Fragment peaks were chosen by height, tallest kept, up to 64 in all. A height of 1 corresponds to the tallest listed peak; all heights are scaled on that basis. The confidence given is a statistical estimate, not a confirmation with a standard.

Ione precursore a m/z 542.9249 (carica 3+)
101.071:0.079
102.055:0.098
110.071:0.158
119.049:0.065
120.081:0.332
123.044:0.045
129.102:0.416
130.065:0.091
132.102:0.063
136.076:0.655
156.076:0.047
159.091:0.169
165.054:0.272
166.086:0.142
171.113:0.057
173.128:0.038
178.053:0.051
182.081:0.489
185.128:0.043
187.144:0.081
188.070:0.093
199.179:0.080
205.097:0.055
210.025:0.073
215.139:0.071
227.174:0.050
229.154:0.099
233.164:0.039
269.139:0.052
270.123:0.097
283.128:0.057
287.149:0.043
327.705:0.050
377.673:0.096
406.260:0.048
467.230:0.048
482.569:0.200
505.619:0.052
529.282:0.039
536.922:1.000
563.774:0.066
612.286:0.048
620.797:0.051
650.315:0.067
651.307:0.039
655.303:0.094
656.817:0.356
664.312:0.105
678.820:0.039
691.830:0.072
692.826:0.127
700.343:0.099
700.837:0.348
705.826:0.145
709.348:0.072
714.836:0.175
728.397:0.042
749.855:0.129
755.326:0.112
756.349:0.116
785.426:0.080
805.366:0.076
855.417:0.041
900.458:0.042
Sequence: QWWRDVTRESTY, 0.99
Theoretical neutral mass: 1625.7587 Da
Precursor error: -3.6 ppm
Matched intensity: 48%
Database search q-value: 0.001
Neutral mass: 1625.753 Da
Order not shown by the fragments: R4-D5, R8-S10
Identified fragments:
101.071:0.079 [a1]
102.055:0.098 [imm. E]
110.071:0.158 [none]
119.049:0.065 [none]
120.081:0.332 [none]
123.044:0.045 [none]
129.102:0.416 [none]
130.065:0.091 [none]
132.102:0.063 [none]
136.076:0.655 [imm. Y]
156.076:0.047 [none]
159.091:0.169 [imm. W]
165.054:0.272 [none]
166.086:0.142 [none]
171.113:0.057 [none]
173.128:0.038 [none]
178.053:0.051 [none]
182.081:0.489 [y1]
185.128:0.043 [none]
187.144:0.081 [none]
188.070:0.093 [none]
199.179:0.080 [none]
205.097:0.055 [none]
210.025:0.073 [none]
215.139:0.071 [none]
227.174:0.050 [none]
229.154:0.099 [none]
233.164:0.039 [none]
269.139:0.052 [none]
270.123:0.097 [none]
283.128:0.057 [y2]
287.149:0.043 [a2]
327.705:0.050 [none]
377.673:0.096 [b5-H2O²⁺]
406.260:0.048 [none]
467.230:0.048 [none]
482.569:0.200 [none]
505.619:0.052 [none]
529.282:0.039 [none]
536.922:1.000 [prec-H2O³⁺]
563.774:0.066 [y9²⁺]
612.286:0.048 [none]
620.797:0.051 [b9-NH3²⁺]
650.315:0.067 [none]
651.307:0.039 [none]
655.303:0.094 [y5]
656.817:0.356 [y10²⁺]
664.312:0.105 [b10-NH3²⁺]
678.820:0.039 [none]
691.830:0.072 [none]
692.826:0.127 [none]
700.343:0.099 [none]
700.837:0.348 [none]
705.826:0.145 [none]
709.348:0.072 [none]
714.836:0.175 [b11-NH3²⁺]
728.397:0.042 [none]
749.855:0.129 [y11²⁺]
755.326:0.112 [b5-NH3]
756.349:0.116 [y6]
785.426:0.080 [none]
805.366:0.076 [none]
855.417:0.041 [y7]
900.458:0.042 [none]

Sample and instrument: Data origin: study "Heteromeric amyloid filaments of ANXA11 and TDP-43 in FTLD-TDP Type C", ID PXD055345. Species: Homo sapiens. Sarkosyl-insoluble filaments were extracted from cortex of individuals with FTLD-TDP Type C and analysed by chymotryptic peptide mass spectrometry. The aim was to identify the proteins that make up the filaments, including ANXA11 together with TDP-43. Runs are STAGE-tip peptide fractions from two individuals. Sample conditions: material: prefrontal cortex, sarkosyl-insoluble filament extract; clinical group: FTLD-TDP type C; extract: sarkosyl-insoluble, chymotrypsin digest; fraction: 4. Cleaved with chymotrypsin. For these measurements the instrument was Q Exactive Plus and fragmentation was done by HCD.